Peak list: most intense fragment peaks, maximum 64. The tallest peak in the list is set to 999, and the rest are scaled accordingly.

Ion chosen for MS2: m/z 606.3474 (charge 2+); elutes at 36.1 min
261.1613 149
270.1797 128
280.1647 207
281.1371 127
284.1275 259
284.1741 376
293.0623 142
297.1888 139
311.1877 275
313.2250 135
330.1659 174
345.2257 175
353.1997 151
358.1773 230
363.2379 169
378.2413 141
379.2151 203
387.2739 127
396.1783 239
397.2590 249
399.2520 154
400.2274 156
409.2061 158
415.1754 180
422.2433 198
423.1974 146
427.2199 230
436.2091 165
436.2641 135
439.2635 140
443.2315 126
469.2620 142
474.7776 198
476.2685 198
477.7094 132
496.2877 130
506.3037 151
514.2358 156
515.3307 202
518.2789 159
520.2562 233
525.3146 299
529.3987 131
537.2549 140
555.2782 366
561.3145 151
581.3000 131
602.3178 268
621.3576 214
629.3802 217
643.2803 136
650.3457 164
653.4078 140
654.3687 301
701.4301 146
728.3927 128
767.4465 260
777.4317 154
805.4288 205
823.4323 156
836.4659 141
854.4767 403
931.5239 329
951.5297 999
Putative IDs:
* FIPSLEQLHK | secure
Modified residues: none | Chemical formula: C57H90N14O15 | Theoretical neutral mass: 1210.6710 Da | Error: +7.6 ppm | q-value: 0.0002 | Taxon: Hordeum vulgare
Ions assigned:
- 284.1741: y2+ +HK
- 397.2590: y3+ +L
- 525.3146: y4+ +Q
- 654.3687: y5+ +E
- 767.4465: y6+ +L
- 854.4767: y7+ +S
- 951.5297: y8+ +P
- 476.2685: y8++
- 261.1613: b2+ +FI
- 836.4659: y7-H2O+
- 330.1659: internal-SLE
- 427.2199: internal-PSLE
- 555.2782: internal-PSLEQ

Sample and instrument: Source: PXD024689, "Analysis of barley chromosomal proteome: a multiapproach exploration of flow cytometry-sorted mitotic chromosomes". The sample analysed here came from Hordeum vulgare. Sample conditions: strain: Morex. Proteolytic enzyme: trypsin. The instrument in this experiment was maXis.